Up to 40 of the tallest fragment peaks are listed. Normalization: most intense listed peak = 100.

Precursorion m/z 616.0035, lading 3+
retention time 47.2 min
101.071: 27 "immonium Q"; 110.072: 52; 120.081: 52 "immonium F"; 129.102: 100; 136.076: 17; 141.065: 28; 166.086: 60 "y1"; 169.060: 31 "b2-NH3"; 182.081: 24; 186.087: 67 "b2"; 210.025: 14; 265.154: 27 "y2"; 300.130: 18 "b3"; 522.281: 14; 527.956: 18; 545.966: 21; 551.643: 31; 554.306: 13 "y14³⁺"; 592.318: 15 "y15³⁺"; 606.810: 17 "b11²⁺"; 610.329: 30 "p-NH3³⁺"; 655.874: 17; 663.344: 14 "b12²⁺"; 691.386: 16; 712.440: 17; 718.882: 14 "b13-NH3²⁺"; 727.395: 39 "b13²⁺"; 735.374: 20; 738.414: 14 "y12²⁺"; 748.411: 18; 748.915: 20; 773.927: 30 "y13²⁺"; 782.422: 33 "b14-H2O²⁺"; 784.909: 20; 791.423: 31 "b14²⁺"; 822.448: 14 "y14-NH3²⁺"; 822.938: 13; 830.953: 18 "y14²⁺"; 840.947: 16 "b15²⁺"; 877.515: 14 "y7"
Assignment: ANNADKQQVSRIKQVF
Conf.: 99%
Formula: C79H132N26O25 | Precursor mass error: +1.6 ppm | Matched intensity: 56% | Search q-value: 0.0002 | Protein match: Transmembrane and coiled-coil domains protein 2 (TMCC2, O75069) | Residues: 321-336 | Taxon: Homo sapiens | Measured neutral mass: 1844.989 Da | Residues whose order the peaks leave open: D5-V9, S10-R11

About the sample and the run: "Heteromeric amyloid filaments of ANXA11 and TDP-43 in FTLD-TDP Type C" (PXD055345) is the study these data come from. The sample analysed here came from Homo sapiens. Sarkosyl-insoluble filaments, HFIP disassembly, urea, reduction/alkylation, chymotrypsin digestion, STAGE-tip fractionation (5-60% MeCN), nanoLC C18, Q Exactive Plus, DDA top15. Experimental condition: material: prefrontal cortex, sarkosyl-insoluble filament extract; clinical group: FTLD-TDP type C; extract: sarkosyl-insoluble, chymotrypsin digest; fraction: 4. Digestion was done with chymotrypsin. Acquisition: HCD on Q Exactive Plus.